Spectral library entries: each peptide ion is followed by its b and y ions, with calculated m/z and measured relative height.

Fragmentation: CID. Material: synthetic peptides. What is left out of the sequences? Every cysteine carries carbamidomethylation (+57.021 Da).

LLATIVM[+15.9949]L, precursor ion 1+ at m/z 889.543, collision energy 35
279.14 84 y2
298.21 36 b3
378.21 289 y3
399.26 132 b4
491.29 120 y4
512.34 301 b5
592.34 385 y5
611.41 530 b6
663.37 301 y6
758.45 999 b7
776.46 169 y7

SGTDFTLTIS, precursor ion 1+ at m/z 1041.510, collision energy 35
609.25 42 b6
722.34 458 b7
796.41 42 y7
823.38 500 b8
936.47 999 b9

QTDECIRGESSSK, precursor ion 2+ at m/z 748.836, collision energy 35
230.11 20 b2
234.14 50 y2
321.18 80 y3
345.14 40 b3
408.21 380 y4
474.18 50 b4
512.25 150 y9²⁺
537.25 30 y5
576.77 999 y10²⁺
588.75 10 b10²⁺
594.27 220 y6
632.27 30 b11²⁺
634.21 240 b5
675.78 659 b12²⁺
684.81 140 y12²⁺
863.46 90 y8
903.40 90 b7
960.42 30 b8
1023.49 220 y9
1089.46 320 b9
1152.53 260 y10
1176.49 70 b10
1263.53 70 b11
1267.56 160 y11
1350.56 100 b12
1368.61 50 y12

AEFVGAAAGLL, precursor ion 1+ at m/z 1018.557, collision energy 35
572.34 30 y7
575.28 30 b6
646.32 90 b7
671.41 20 y8
717.36 160 b8
774.38 180 b9
818.48 30 y9
887.46 999 b10

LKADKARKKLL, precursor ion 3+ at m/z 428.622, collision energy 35
242.19 70 b2
245.19 20 y2
313.22 10 b3
364.76 20 y6²⁺
373.28 20 y3
392.25 40 b7²⁺
456.29 80 b8²⁺
486.32 80 y8²⁺
501.38 10 y4
520.34 100 b9²⁺
521.84 999 y9²⁺
556.35 20 b5
576.88 180 b10²⁺
585.89 310 y10²⁺
728.51 10 y6

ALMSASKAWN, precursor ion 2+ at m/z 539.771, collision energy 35
185.13 110 b2
316.17 90 b3
319.14 100 y2
382.19 10 y7²⁺
390.18 40 y3
403.20 100 b4
447.71 719 y8²⁺
473.74 200 b9²⁺
474.24 310 b5
504.25 50 y9²⁺
518.27 160 y4
561.27 60 b6
605.30 519 y5
676.34 240 y6
689.37 80 b7
760.40 200 b8
763.37 619 y7
894.41 390 y8
946.48 999 b9

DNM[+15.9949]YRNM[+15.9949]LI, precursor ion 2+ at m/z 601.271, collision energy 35
230.08 20 b2
245.19 60 y2
377.11 60 b3
392.22 20 y3
479.18 330 b7²⁺
486.74 150 y7²⁺
506.26 60 y4
535.72 999 b8²⁺
540.18 40 b4
543.76 40 y8²⁺
662.37 110 y5
696.28 100 b5
810.32 50 b6
825.43 140 y6
957.36 170 b7
972.46 40 y7
1070.44 50 b8

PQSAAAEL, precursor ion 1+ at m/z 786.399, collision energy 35
226.12 100 b2
313.15 170 b3
384.19 150 b4
403.22 10 y4
455.22 260 b5
474.26 20 y5
526.26 480 b6
561.29 120 y6
655.30 999 b7
689.35 10 y7